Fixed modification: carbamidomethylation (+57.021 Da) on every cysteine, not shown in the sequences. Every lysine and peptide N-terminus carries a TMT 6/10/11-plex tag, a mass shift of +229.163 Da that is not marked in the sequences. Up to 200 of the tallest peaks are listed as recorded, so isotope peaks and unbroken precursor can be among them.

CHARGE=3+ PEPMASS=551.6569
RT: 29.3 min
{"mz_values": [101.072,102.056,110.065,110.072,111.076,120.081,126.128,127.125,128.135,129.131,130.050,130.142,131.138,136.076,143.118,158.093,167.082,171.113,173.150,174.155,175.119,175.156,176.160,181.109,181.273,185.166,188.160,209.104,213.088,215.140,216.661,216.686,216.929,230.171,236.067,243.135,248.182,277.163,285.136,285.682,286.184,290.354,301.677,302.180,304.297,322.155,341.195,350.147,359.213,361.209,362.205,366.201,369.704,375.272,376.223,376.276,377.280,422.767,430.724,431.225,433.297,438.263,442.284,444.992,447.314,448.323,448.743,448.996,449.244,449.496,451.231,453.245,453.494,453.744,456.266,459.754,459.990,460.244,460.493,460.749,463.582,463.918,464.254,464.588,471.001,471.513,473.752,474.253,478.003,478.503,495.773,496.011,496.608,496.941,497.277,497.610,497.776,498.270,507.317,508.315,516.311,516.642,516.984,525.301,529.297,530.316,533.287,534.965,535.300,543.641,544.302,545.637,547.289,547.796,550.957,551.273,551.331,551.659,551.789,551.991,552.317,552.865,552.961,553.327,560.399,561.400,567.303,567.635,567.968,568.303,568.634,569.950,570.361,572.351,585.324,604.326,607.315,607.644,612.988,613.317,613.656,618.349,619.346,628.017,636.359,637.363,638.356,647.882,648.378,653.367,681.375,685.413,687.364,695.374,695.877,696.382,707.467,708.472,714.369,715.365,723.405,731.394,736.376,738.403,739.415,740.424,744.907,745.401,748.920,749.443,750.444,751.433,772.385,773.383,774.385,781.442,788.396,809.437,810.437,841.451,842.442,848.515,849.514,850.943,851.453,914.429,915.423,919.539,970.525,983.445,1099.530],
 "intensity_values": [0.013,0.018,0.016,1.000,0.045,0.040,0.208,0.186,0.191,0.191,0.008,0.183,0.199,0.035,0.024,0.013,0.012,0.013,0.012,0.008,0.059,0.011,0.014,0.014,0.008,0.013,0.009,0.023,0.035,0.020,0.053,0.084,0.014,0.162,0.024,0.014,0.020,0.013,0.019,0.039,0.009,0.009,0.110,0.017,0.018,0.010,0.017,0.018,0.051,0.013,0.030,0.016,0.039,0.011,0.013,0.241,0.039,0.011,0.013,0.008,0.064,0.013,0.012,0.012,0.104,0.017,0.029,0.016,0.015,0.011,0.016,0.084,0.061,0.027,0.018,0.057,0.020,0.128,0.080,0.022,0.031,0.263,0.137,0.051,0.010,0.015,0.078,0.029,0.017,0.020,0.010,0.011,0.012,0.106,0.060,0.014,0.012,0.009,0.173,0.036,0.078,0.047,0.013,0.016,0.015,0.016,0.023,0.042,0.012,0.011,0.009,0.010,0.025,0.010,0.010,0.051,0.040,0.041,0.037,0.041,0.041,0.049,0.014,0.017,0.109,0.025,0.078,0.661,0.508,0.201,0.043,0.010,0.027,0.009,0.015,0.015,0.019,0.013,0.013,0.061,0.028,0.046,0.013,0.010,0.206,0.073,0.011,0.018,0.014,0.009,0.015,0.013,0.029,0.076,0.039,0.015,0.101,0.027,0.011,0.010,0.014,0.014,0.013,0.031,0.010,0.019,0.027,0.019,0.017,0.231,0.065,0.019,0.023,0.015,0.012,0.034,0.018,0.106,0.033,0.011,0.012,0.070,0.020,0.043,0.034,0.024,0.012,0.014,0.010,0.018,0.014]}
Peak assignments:
mz,ion
101.07,Imm-Q
102.06,Imm-E
110.07,Imm-H
111.08,Imm-H isotope
120.08,Imm-F
126.13,reporter ion
127.13,reporter ion
128.14,reporter ion
129.13,reporter ion
130.14,reporter ion
131.14,reporter ion
230.17,intact tag
359.21,b1
376.28,y1
377.28,y1 isotope
422.77,y5²⁺
447.31,y2
451.23,internal PPQGA
456.27,b2
473.75,b7²⁺
474.25,b7²⁺ isotope
547.29,b8²⁺
547.80,b8²⁺ isotope
551.66,p³⁺
551.99,p³⁺ isotope
560.40,y3
561.40,y3 isotope
647.88,y10²⁺
648.38,y10²⁺ isotope
681.38,b4
707.47,y4
708.47,y4 isotope
738.40,b5
781.44,a6
809.44,b6
810.44,b6 isotope
Rank 1: EPPQGAHFLAK (prob. 99%)
Modifications: only the fixed ones
Elemental formula: C71[13C]8H123N17[15N]2O19
Monoisotopic mass: 1651.9452 Da
Error: +2.2 ppm
Intensity explained: 37%
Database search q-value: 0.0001
Source protein: Dihydrofolate reductase (Dhfr, Q920D2)
Position in protein: 82-92
Protein's organism: Rattus norvegicus
Precursor neutral mass: 1651.949 Da

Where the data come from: The sample was prepared from Rattus norvegicus. Conditions of this sample: material: adenohypophysis; multiplexed conditions: negative control and GnRH (gonadorelin) treated. The peptides result from digestion with trypsin. Instrument: Q Exactive HF; fragmentation: HCD.